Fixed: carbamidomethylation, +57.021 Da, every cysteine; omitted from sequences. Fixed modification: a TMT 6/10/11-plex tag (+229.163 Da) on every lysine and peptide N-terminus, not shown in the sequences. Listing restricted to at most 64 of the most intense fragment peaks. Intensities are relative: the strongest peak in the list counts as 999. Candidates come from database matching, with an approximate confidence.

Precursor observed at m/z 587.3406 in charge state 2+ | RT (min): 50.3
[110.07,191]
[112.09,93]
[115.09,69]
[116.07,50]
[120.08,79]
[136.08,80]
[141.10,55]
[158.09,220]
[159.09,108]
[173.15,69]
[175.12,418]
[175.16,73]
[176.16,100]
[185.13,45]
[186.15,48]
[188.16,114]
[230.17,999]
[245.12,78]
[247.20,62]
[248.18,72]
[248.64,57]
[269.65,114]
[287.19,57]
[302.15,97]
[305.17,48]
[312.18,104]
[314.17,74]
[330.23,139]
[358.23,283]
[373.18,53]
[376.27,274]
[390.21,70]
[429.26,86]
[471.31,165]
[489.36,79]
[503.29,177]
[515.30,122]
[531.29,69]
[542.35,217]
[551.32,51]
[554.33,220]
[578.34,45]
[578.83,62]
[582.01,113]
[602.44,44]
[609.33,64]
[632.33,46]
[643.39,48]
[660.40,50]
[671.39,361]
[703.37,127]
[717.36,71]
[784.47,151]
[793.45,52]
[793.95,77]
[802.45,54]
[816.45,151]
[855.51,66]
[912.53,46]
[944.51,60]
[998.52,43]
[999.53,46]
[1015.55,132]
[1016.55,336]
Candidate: QLAELAGSR - 99%
Modifications: only the fixed ones
Formula: C47[13C]4H89N14[15N]O16
Intensity explained: 54%
Cleavages seen: 8 of 8
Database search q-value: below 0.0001
Neutral mass: 1172.667 Da
Stretches of unproven order: none
Peak labels:
230.17	intact tag
175.12	y1
671.39	b4
358.23	b1
158.09	y1-17
542.35	b3
503.29	y5
471.31	b2
816.45	y8
784.47	b5
330.23	a1
703.37	y7
302.15	y3-17
112.09	immonium R-17
245.12	y2-17
314.17	internal LAE
390.21	y4
855.51	b6
578.83	parent-17^2
373.18	y4-17
643.39	a4
632.33	y6
912.53	b7
578.34	parent-18^2

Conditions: Species sampled: Mus musculus. Sample conditions: material: CD4+ T cell blasts; extract: streptavidin affinity purification; mixed: p110δ-AviTag vs control pull-down, unstimulated vs TCR-stimulated. enzyme=trypsin. The peptide ions were fragmented by HCD; the mass spectrometer was Q Exactive Plus.